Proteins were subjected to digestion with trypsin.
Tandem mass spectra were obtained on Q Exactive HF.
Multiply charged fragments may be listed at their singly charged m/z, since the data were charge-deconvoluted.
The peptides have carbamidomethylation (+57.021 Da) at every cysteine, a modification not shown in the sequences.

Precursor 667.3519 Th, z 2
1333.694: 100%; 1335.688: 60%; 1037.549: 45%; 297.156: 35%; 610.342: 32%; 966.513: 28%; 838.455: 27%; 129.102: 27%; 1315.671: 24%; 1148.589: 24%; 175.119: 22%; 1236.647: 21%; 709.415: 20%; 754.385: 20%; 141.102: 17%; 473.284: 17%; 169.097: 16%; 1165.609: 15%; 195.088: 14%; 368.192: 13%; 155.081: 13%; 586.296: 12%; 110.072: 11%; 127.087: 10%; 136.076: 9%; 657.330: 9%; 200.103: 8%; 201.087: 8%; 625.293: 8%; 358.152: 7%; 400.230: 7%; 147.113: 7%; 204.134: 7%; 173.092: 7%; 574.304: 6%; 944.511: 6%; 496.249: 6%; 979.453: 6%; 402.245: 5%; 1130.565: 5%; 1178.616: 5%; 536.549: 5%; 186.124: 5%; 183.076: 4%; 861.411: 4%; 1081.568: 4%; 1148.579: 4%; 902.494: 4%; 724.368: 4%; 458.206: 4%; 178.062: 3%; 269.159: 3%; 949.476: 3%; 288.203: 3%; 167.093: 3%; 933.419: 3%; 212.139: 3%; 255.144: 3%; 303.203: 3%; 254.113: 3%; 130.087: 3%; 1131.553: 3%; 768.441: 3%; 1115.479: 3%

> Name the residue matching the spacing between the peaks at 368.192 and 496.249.
The gap comes to 128.057. The residue that fits is glutamine (Q), residue mass 128.059.

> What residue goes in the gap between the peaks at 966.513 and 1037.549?
The gap is 71.036, which matches alanine (A), residue mass 71.037.

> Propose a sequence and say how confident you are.
PAQAQEVHANLR
Confidence in the match: 0.99
Runners-up: none

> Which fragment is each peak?
175.119 -> y1, 288.203 -> y2, 402.245 -> y3, 473.284 -> y4, 610.342 -> y5, 709.415 -> y6, 838.455 -> y7, 966.513 -> y8, 1037.549 -> y9, 1165.609 -> y10, 1236.647 -> y11, 169.097 -> b2, 297.156 -> b3, 368.192 -> b4, 496.249 -> b5, 625.293 -> b6, 724.368 -> b7, 949.476 -> y8-NH3, 1148.579 -> y10-NH3, 574.304 -> y10-H2O^2, 141.102 -> a2, 269.159 -> a3, 1333.694 -> parent, 200.103 -> internal-AQ, 110.072 -> immonium H

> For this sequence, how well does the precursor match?
Calculated m/z: 667.3522; error: -0.4 ppm.

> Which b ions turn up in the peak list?
b2, b3, b4, b5, b6 and b7.

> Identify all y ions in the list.
y1, y2, y3, y4, y5, y6, y7, y8, y9, y10 and y11.